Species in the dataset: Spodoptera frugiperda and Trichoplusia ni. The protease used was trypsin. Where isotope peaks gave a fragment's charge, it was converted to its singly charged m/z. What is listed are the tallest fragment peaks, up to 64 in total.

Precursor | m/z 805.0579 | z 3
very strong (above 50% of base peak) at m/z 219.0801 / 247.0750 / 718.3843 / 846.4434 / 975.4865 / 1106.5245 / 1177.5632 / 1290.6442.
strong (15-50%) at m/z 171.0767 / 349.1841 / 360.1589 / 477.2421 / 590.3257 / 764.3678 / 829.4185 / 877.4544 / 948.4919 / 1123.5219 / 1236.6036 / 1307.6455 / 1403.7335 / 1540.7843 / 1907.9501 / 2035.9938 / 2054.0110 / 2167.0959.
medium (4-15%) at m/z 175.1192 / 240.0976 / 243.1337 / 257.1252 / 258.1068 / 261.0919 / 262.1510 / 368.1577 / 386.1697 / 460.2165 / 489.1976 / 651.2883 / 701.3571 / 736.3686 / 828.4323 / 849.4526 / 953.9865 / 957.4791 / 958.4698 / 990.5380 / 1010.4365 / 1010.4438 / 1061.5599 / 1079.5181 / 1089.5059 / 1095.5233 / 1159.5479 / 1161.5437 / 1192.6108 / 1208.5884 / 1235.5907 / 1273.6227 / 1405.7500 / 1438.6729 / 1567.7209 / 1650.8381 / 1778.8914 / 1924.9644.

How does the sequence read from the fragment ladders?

The precursor, m/z 805.0579 with charge state 3+, has neutral mass 2412.152 Da.

y ladder from the C-terminus, baseline water + proton = 19.018:
y1 175.1192: +156.1014 = R
y2 262.1510: +87.0318 = S
y3 349.1841: +87.0331 = S
y4 477.2421: +128.0580 = Q
y5 590.3257: +113.0836 = L/I
y6 718.3843: +128.0586 = Q
y7 846.4434: +128.0591 = Q
y8 975.4865: +129.0431 = E
y9 1106.5245: +131.0380 = M
y10 1177.5632: +71.0387 = A
y11 1290.6442: +113.0810 = L/I
y12 1403.7335: +113.0893 = L/I
y13 1540.7843: +137.0508 = H
y ion 1924.9644: +384.1801 = a gap of unknown composition
y ion 2054.0110: +129.0466 = E
y ion 2167.0959: +113.0849 = L/I
Interval from the last y ion to the full peptide (MH+): 246.06 = a gap that may be D + M (this step gives no order)

With a proton (1.007) as the starting point, the b ladder from the N-terminus reads:
b2 247.0750: +246.0677 = a gap that may be D + M (this step gives no order)
b3 360.1589: +113.0839 = L/I
b4 489.1976: +129.0387 = E
b ion 1010.4365: +521.2389 = a gap of unknown composition
b ion 1123.5219: +113.0854 = L/I
b ion 1236.6036: +113.0817 = L/I
b ion 1307.6455: +71.0419 = A
b ion 1438.6729: +131.0274 = M
b ion 1567.7209: +129.0480 = E

So far the sequence reads [gap 246.0677]LE[gap 384.1801]HLLAMEQQLQSSR, with masses in place of the unread parts. L is written for L/I.

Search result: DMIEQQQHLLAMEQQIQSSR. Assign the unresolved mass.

246.0677 Da is DM, whose residues add up to 246.067.
384.1801 Da is QQQ, whose residues add up to 384.176.
The whole peptide comes to 2412.153 Da, against 2412.152 measured.

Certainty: very high
Marked peaks: y1 (175.1192); a2 (219.0801); int EQ-H2O (240.0976); int IE (243.1337); b2 (247.0750); int QQ (257.1252); int EQ (258.1068); int ME (261.0919); y2 (262.1510); y3 (349.1841); b3 (360.1589); int EQQ-H2O (368.1577); int EQQ (386.1697); y4-NH3 (460.2165); y4 (477.2421); b4 (489.1976); y5 (590.3257); y6-NH3 (701.3571); y6 (718.3843); y7-H2O (828.4323); y7-NH3 (829.4185); y7 (846.4434); y16-H2O++ (953.9865); y8-H2O (957.4791); y8 (975.4865); b8 (1010.4365); y9-NH3 (1089.5059); a9 (1095.5233); y9 (1106.5245); b9 (1123.5219); y10-H2O (1159.5479); y10 (1177.5632); b10 (1236.6036); y11-NH3 (1273.6227); y11 (1290.6442); b11 (1307.6455); y12 (1403.7335); b12 (1438.6729); y13 (1540.7843); b13 (1567.7209); y14-H2O (1650.8381); y15-H2O (1778.8914); y16-NH3 (1907.9501); y16 (1924.9644); y17-H2O (2035.9938); y17 (2054.0110); y18 (2167.0959)